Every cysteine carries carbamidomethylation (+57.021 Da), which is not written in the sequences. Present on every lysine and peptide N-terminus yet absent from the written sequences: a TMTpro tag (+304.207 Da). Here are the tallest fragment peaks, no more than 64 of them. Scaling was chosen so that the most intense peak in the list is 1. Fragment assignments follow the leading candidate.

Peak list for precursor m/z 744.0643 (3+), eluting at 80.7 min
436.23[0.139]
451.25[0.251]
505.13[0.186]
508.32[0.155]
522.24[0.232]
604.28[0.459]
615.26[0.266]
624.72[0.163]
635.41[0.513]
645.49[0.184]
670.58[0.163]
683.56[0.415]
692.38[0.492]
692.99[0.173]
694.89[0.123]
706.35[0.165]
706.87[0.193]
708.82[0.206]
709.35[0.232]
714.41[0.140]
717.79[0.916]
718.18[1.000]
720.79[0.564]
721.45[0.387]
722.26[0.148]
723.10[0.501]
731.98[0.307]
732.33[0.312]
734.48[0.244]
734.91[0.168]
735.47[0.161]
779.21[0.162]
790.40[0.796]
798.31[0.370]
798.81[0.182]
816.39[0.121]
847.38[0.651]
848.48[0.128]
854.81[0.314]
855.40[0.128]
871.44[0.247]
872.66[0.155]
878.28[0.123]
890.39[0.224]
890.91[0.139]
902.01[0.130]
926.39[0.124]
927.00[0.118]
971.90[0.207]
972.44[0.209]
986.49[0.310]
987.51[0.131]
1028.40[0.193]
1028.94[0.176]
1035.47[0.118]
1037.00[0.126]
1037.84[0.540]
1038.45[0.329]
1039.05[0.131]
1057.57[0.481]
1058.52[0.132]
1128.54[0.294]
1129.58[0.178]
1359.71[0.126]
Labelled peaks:
436.23 y(7) 2+
451.25 y(3)
505.13 b(2) or y(4)-NH3
522.24 y(4)
604.28 b(3)
615.26 y(11) 2+
635.41 y(5)
692.38 y(13) 2+
720.79 y(14) 2+
734.48 y(6)
790.40 b(5)
798.31 b(14) 2+
847.38 b(6)
848.48 b(6) isotope
854.81 b(15) 2+
871.44 y(7)
926.39 b(7)-H2O
972.44 b(17) 2+
986.49 y(8)
987.51 y(8) isotope
1028.40 b(18) 2+
1057.57 y(9)
1058.52 y(9) isotope
1128.54 y(10)
1129.58 y(10) isotope
1359.71 b(12)
Candidates, best first:
* EAVGEGPGTAADHVLAYLR (high)
Elemental formula: C92[13C]7H157N25[15N]2O31 | Theoretical neutral mass: 2229.1714 Da | Precursor error: -0.2 ppm | Explained intensity: 46% | Backbone bonds with an ion: 14 of 18 | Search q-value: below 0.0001 | From protein: Adenylate cyclase (KY5_2720c, A0A291Q860) | Location: 244-262 | Observed mass: 2229.171 Da

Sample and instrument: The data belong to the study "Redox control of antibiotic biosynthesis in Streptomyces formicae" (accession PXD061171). Organism of origin: Streptomyces formicae. Conditions of this sample: material: whole-cell biomass; medium: SFM agar; time: 5 days growth. Digestion of the proteins employed trypsin. The spectra come from Orbitrap Eclipse, and fragmentation was by CID. Fragments were measured at unit resolution, so match them within 0.5 m/z.